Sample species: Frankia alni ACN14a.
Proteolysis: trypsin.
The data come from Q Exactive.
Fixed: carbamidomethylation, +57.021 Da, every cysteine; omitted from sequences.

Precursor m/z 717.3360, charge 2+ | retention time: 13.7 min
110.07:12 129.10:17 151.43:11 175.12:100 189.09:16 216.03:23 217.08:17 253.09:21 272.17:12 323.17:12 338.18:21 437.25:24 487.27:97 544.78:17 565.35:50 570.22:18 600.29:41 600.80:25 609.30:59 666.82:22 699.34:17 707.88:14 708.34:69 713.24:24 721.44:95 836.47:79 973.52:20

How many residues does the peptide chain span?
Residues: 12.

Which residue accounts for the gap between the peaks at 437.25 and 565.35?
The interval measures 128.10 and matches lysine (K), residue mass 128.09.

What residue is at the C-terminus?
Arginine, symbol R.

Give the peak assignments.
175.12 y1
338.18 y2
437.25 y3
565.35 y4
721.44 y6
836.47 y7
973.52 y8
487.27 y8 2+
544.78 y9 2+
609.30 y10 2+
666.82 y11 2+
217.08 b2
713.24 b6
600.29 y10-H2O 2+
189.09 a2
708.34 p-H2O 2+
253.09 int. DH
110.07 Imm-H

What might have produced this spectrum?
- TDEDHDGVKVYR (99%)

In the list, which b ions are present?
b2 and b6.

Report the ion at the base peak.
m/z: 175.12 | Ion: y1 | Description: the last residue (R), charge 1+